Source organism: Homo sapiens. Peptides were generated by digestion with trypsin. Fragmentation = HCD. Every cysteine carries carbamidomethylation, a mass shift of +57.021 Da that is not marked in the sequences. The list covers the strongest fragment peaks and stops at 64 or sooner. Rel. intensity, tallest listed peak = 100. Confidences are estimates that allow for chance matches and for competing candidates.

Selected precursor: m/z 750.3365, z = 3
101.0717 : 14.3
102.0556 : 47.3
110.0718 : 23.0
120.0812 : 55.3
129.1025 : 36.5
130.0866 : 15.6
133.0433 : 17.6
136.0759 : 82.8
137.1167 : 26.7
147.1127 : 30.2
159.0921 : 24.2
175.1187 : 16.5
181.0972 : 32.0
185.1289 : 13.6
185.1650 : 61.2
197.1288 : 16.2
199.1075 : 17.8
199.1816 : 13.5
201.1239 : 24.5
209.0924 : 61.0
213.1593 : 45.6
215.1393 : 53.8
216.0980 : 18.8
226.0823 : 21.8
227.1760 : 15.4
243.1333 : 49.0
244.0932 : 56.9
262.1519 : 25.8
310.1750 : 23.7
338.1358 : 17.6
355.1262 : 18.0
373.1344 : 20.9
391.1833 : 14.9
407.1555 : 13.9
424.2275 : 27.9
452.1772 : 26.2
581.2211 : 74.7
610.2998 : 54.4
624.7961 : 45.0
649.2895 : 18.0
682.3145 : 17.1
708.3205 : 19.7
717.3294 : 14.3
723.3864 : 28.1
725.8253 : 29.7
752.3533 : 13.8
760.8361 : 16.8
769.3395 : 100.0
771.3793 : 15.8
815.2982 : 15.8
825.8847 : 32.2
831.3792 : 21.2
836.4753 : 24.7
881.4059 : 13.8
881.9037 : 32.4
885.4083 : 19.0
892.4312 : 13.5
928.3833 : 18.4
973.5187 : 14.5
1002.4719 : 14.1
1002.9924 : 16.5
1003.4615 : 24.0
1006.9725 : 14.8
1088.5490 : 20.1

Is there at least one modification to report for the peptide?
Yes. The peptide carries the following: deamidation on N11.

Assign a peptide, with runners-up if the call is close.
EPENEISSDCN(deam)HLLWNYK
P(correct): 99%

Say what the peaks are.
102.0556 (a1) | 110.0718 (Imm-H) | 129.1025 (y1-H2O) | 130.0866 (y1-NH3) | 133.0433 (Imm-C(cam)) | 136.0759 (Imm-Y) | 147.1127 (y1) | 159.0921 (Imm-W) | 199.1075 (a2) | 199.1816 (internal LL-CO) | 201.1239 (internal IS) | 209.0924 (b2-H2O) | 215.1393 (internal EI-CO) | 216.0980 (internal EN-CO) | 226.0823 (internal EN-H2O) | 227.1760 (internal LL) | 243.1333 (internal EI) | 244.0932 (internal EN) | 310.1750 (y2) | 338.1358 (b3-H2O) | 355.1262 (internal ENE-H2O) | 373.1344 (internal ENE) | 424.2275 (y3) | 452.1772 (b4-H2O) | 581.2211 (b5-H2O) | 610.2998 (y4) | 624.7961 (y9 2+) | 682.3145 (y10 2+) | 723.3864 (y5) | 725.8253 (y11 2+) | 760.8361 (y12-NH3 2+) | 769.3395 (y12 2+) | 825.8847 (y13 2+) | 836.4753 (y6) | 881.4059 (y14-H2O 2+) | 881.9037 (y14-NH3 2+) | 973.5187 (y7) | 1088.5490 (y8)